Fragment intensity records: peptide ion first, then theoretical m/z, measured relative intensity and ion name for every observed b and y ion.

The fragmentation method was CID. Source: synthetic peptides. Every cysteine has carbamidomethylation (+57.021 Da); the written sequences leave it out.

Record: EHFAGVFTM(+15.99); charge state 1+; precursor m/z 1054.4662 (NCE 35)
[414.169, 13] y3
[414.177, 13] b3
[485.214, 5] b4
[513.238, 3] y4
[542.236, 10] b5
[570.259, 8] y5
[641.296, 100] y6
[641.304, 100] b6
[788.365, 99] y7
[788.373, 99] b7
[889.420, 64] b8
[925.424, 5] y8

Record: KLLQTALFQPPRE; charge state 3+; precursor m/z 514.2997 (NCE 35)
[148.060, 1] y1
[201.111, 1] y3^2
[242.168, 1] b4^2
[242.186, 1] b2
[249.637, 18] y4^2
[292.692, 1] b5^2
[313.666, 5] y5^2
[328.211, 2] b6^2
[355.270, 3] b3
[384.753, 8] b7^2
[387.201, 8] y6^2
[401.214, 7] y3
[443.743, 3] y7^2
[458.287, 12] b8^2
[479.261, 1] y8^2
[483.329, 5] b4
[498.267, 100] y4
[522.316, 12] b9^2
[529.785, 1] y9^2
[570.842, 3] b10^2
[584.377, 2] b5
[593.814, 1] y10^2
[619.369, 1] b11^2
[626.326, 16] y5
[650.356, 1] y11^2
[655.414, 10] b6
[697.419, 4] b12^2
[706.898, 2] y12^2
[768.498, 24] b7
[773.394, 6] y6
[886.478, 2] y7
[915.566, 8] b8
[957.515, 1] y8
[1043.625, 7] b9
[1058.563, 1] y9

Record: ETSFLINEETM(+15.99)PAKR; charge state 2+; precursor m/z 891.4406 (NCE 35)
[303.214, 2] y2
[318.130, 4] b3
[374.251, 2] y3
[465.198, 2] b4
[471.304, 41] y4
[489.240, 1] y8^2
[546.261, 4] y9^2
[578.282, 12] b5
[602.803, 9] y10^2
[618.339, 7] y5
[659.345, 10] y11^2
[691.366, 6] b6
[719.387, 22] y6
[732.879, 12] y12^2
[776.395, 21] y13^2
[805.409, 6] b7
[826.919, 34] y14^2
[848.429, 35] y7
[934.452, 8] b8
[977.472, 23] y8
[1063.494, 7] b9
[1091.515, 100] y9
[1164.542, 4] b10
[1204.599, 44] y10
[1311.577, 8] b11
[1317.683, 16] y11
[1408.630, 1] b12
[1464.752, 3] y12
[1479.667, 1] b13
[1551.784, 1] y13
[1607.762, 3] b14

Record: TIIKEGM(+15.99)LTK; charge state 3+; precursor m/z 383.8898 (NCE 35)
[147.113, 1] y1
[181.126, 1] y3^2
[215.139, 9] b2
[228.663, 1] b4^2
[248.160, 1] y2
[283.154, 1] y5^2
[293.184, 1] b5^2
[321.695, 1] b6^2
[328.223, 1] b3
[347.676, 1] y6^2
[361.245, 1] y3
[395.212, 1] b7^2
[411.723, 3] y7^2
[451.754, 1] b8^2
[456.318, 1] b4
[468.265, 100] y8^2
[502.278, 1] b9^2
[508.280, 1] y4
[524.807, 3] y9^2
[565.301, 1] y5
[642.382, 1] b6
[694.344, 1] y6
[789.417, 1] b7
[822.439, 1] y7

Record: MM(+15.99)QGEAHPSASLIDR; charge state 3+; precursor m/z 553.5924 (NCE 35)
[175.119, 3] y1
[202.119, 1] y3^2
[279.083, 16] b2
[290.146, 1] y2
[302.177, 1] y5^2
[381.211, 1] y7^2
[401.155, 13] b7^2
[403.230, 3] y3
[407.142, 5] b3
[429.738, 45] y8^2
[449.681, 2] b8^2
[464.163, 3] b4
[493.197, 3] b9^2
[516.314, 4] y4
[528.716, 2] b10^2
[533.786, 32] y10^2
[572.232, 1] b11^2
[593.206, 12] b5
[598.307, 6] y11^2
[603.346, 7] y5
[626.818, 61] y12^2
[628.774, 2] b12^2
[664.243, 4] b6
[674.383, 7] y6
[685.316, 1] b13^2
[690.847, 100] y13^2
[742.829, 7] b14^2
[761.415, 12] y7
[764.365, 47] y14^2
[801.302, 16] b7
[858.468, 36] y8
[898.355, 1] b8
[985.387, 1] b9
[995.527, 1] y9
[1056.424, 1] b10
[1066.564, 1] y10
[1143.456, 1] b11
[1195.607, 1] y11
[1252.628, 1] y12